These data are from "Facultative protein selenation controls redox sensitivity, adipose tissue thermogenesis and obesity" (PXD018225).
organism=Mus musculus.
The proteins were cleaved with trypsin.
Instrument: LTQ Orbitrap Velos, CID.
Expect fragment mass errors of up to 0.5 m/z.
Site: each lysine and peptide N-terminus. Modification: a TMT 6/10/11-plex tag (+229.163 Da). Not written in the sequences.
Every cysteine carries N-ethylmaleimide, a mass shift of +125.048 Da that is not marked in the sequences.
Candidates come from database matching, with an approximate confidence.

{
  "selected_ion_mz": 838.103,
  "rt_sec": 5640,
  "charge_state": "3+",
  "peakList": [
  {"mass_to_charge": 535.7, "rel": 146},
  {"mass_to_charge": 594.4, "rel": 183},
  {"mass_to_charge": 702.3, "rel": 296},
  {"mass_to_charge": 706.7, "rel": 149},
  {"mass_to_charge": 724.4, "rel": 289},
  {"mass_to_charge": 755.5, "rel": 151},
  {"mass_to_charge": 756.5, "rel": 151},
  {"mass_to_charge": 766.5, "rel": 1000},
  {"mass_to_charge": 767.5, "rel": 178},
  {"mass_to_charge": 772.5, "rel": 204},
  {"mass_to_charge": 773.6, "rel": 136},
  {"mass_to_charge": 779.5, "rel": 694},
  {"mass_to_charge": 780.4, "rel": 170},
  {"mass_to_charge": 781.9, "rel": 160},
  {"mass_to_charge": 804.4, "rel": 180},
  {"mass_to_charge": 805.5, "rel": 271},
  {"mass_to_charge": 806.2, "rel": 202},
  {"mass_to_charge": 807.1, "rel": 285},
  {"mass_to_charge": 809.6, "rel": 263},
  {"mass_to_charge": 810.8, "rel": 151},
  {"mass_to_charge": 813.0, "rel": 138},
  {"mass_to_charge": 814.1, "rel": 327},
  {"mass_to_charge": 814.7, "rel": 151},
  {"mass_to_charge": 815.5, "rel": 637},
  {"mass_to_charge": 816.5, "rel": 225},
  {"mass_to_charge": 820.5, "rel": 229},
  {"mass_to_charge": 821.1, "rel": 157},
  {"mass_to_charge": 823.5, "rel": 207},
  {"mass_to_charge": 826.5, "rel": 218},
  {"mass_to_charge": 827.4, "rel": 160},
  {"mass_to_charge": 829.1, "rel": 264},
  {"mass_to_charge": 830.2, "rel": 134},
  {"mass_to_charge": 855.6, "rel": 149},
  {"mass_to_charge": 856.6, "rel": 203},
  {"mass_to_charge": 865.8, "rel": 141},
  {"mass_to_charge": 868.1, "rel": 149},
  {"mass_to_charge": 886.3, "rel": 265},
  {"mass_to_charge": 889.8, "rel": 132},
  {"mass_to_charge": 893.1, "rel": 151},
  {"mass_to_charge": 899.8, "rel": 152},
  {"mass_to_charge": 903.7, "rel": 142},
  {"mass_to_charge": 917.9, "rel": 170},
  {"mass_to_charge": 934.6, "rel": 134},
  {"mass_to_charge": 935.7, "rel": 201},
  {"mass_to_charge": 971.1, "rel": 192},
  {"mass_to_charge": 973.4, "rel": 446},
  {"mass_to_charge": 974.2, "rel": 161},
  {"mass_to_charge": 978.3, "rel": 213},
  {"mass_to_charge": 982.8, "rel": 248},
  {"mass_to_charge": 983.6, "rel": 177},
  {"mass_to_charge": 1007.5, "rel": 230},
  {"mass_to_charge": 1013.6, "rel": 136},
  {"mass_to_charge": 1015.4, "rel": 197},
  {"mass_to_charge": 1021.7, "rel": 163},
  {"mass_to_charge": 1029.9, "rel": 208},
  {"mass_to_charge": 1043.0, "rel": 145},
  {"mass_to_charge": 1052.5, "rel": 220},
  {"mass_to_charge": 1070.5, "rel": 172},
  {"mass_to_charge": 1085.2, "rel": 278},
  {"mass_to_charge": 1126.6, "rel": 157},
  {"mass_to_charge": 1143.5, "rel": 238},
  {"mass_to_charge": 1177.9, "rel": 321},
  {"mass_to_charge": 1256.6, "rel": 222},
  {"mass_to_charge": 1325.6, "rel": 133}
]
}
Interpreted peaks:
* 702.3 = y6
* 815.5 = y7 +L
* 1015.4 = y9 +EA
* 1143.5 = y10 +Q
* 724.4 = b5
* 855.6 = b6 +M
* 1070.5 = b8 +QS
* 814.1 = b12 2+
* 1052.5 = b8-H2O
* 1256.6 = y11 or b9
* 816.5 = y7 isotope
Possible peptides:
1) VQPAVMQSWLQEALSDSTHR (prob. 99%)
Modified residues: only the fixed ones; Molecular formula: C106[13C]4H175N30[15N]O34S; Monoisotopic mass: 2511.2743 Da; Matched intensity: 21%; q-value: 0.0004; Protein: Conserved oligomeric Golgi complex subunit 2 (Cog2, Q921L5); Position in protein: 618-637